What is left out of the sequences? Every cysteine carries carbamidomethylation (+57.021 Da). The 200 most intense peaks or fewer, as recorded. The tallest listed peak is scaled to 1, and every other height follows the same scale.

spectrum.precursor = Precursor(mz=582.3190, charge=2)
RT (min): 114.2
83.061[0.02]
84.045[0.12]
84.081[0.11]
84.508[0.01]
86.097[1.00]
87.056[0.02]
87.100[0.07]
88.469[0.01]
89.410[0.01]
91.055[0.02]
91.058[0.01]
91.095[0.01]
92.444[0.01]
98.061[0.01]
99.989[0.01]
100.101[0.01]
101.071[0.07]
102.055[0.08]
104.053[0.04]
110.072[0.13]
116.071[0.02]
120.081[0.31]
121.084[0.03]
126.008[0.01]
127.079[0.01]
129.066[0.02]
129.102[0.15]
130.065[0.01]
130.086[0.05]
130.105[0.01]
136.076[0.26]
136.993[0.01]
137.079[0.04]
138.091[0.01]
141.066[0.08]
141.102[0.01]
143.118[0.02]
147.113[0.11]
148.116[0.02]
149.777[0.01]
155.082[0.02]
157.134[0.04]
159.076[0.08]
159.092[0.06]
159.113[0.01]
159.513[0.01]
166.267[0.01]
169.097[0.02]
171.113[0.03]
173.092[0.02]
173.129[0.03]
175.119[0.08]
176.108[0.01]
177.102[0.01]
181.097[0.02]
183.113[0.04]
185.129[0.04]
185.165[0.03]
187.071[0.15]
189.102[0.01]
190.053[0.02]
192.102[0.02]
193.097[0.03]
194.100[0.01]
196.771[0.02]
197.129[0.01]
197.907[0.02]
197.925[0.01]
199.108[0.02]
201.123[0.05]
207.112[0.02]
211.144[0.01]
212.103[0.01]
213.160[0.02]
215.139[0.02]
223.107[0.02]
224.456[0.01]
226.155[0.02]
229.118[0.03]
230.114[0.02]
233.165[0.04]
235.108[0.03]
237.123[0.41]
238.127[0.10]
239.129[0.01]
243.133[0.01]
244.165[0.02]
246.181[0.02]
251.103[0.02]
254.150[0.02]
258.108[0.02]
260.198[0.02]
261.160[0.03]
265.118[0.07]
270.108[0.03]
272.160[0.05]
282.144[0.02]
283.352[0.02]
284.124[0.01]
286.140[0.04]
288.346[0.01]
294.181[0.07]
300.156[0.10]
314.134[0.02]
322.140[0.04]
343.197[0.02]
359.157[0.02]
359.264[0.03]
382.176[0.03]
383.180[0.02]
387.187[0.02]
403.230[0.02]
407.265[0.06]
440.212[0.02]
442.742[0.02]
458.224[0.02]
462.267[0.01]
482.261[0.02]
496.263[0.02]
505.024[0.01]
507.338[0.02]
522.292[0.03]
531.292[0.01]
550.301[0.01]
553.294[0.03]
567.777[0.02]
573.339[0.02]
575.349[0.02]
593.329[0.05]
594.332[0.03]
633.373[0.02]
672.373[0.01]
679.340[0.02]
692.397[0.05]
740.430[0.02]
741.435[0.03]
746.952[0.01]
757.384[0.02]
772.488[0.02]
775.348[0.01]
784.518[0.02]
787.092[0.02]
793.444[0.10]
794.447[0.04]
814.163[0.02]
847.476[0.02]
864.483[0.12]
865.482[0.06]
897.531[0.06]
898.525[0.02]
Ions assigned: 84.045 (imm. E-H2O) | 84.081 (imm. K-NH3) | 86.097 (imm. L/I) | 87.100 (imm. L/I 13C) | 102.055 (imm. E) | 120.081 (imm. F) | 121.084 (imm. F 13C) | 129.102 (y1-H2O) | 130.086 (y1-NH3) | 130.105 (y1-H2O 13C) | 143.118 (internal VA-CO) | 147.113 (y1) | 148.116 (y1 13C) | 155.082 (internal AT-H2O) | 157.134 (internal IA-CO) | 159.076 (a2) | 171.113 (internal VA) | 173.092 (internal AT) | 173.129 (internal TV-CO) | 183.113 (internal TV-H2O) | 185.129 (internal IA) | 187.071 (b2) | 201.123 (internal TV) | 215.139 (internal EI-CO) | 229.118 (internal DL) | 233.165 (internal LF-CO) | 243.133 (internal EI) | 261.160 (internal LF) | 272.160 (a3) | 282.144 (b3-H2O) | 286.140 (internal VAD) | 294.181 (y2) | 300.156 (b3) | 343.197 (internal ATVA) | 387.187 (internal TVAD) | 407.265 (y3) | 522.292 (y4) | 553.294 (b6-H2O) | 593.329 (y5) | 594.332 (y5 13C) | 692.397 (y6) | 793.444 (y7) | 794.447 (y7 13C) | 864.483 (y8) | 865.482 (y8 13C)
Proposed peptides: {"GEIATVADLFK": 0.99}
Modifications: none
Share of listed intensity explained: 54%
Bonds covered: 9 of 10
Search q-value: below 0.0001
Order taken from the database: G1-E2

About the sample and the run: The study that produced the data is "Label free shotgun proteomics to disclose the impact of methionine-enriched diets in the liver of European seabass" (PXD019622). The sample was sourced from Dicentrarchus labrax. Sample details: material: liver; time: 85 days of feeding. Proteins were proteolysed with trypsin. Acquisition was done on Q Exactive.